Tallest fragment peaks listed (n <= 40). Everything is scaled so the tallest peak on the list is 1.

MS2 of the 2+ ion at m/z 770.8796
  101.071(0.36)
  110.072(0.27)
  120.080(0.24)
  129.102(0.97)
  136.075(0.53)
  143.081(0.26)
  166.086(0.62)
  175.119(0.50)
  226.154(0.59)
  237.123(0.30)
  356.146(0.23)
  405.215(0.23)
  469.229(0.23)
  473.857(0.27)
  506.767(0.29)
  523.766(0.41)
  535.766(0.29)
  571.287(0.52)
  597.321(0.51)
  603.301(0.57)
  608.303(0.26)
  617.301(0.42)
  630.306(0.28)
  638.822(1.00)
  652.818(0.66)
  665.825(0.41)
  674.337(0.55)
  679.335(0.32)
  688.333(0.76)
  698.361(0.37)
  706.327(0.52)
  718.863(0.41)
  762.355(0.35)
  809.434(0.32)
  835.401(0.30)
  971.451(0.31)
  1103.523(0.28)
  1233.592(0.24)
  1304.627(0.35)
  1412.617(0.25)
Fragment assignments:
166.086: y_1+
237.123: y_2+
226.154: b_2+
597.321: b_5+
698.361: b_6+
535.766: b_9++
1233.592: b_10+
617.301: b_10++
1304.627: b_11+
652.818: b_11++
688.333: b_12++
809.434: b_7-NH3+
405.215: b_7-NH3++
608.303: b_10-H2O++
679.335: b_12-H2O++
762.355: prec-NH3++
143.081: internal-AA
356.146: internal-PEE
469.229: internal-PEEI
120.080: F immonium
136.075: Y immonium
Proposed peptide: KPEEITKDEYAAF (confident)
Modified residues: none; Elemental formula: C70H105N15O24; Calculated mass: 1539.7457 Da; Precursor error: -0.7 ppm; Share of listed intensity explained: 49%; Protein: Histidine kinase/HSP90-like ATPase domain-containing protein (AXG93_4689s1050, A0A176WK91); Protein positions: 275-287; Measured neutral mass: 1539.745 Da; Termini: one end was not made by the enzyme

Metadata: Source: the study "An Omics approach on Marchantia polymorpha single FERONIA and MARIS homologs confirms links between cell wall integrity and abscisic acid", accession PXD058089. The sample analysed here came from Marchantia polymorpha. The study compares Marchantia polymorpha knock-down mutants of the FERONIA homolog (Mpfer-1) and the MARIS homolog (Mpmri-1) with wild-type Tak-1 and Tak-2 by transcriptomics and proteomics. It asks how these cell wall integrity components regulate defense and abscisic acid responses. Recorded for this sample: run type: fraction series; material: thallus with rhizoids; pooled conditions: Tak-1, Tak-2, Mpfer-1, Mpmri-1; extract: strong cation exchange fractionation; fraction: SCX fraction 7. The peptides result from digestion with trypsin. Instrument = Q Exactive Plus; fragmentation = HCD.